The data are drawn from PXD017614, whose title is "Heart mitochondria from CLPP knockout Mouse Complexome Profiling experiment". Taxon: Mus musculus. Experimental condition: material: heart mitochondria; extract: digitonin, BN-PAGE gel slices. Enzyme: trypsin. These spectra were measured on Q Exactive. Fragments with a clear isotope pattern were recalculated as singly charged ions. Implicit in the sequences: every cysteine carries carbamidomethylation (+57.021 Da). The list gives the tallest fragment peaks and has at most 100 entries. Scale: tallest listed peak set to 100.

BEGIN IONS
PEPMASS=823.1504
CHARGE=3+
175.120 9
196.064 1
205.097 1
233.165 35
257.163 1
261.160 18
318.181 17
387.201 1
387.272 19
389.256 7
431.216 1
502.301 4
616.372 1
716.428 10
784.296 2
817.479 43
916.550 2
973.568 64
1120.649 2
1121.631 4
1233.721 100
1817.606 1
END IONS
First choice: FVAVFYTILTPILNPLIYTLR (low)
Peak labels: y1 at 175.120; y3 at 389.256; b3 at 318.181; precursor-NH3^3 at 817.479